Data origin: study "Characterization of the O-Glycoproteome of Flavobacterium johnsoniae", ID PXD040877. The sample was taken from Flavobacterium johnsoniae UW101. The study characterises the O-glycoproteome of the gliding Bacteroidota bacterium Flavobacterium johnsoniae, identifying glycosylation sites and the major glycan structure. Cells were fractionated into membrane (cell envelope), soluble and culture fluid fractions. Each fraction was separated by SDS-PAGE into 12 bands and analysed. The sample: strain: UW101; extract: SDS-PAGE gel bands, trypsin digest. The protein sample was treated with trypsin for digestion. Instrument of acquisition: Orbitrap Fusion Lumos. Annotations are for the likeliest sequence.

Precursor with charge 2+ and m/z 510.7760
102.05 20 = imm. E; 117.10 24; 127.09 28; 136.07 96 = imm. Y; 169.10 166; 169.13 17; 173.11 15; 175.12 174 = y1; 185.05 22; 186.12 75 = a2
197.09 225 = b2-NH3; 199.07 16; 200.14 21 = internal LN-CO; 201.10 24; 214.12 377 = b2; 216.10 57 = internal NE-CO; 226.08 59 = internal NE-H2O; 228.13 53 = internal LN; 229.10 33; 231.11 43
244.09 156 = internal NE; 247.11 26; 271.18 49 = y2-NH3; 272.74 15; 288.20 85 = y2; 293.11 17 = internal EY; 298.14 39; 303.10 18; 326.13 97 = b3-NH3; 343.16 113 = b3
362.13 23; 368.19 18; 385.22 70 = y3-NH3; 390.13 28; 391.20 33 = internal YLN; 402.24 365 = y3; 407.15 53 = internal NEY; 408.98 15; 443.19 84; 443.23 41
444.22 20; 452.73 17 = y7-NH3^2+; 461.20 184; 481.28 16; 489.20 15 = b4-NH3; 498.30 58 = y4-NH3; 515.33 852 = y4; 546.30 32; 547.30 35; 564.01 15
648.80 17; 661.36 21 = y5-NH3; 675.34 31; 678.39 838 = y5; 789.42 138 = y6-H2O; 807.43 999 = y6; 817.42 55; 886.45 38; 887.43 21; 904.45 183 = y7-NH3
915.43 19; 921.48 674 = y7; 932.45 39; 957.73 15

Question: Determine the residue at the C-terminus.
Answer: R (arginine).

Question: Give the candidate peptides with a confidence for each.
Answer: {"VNEYLNLR": "almost certain, 99%"}

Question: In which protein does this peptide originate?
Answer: Cell shape-determining protein MreC (Fjoh_1457, A5FJX7), residues 57 to 64.

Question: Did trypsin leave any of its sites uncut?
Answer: Zero.

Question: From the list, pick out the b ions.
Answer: b2 and b3.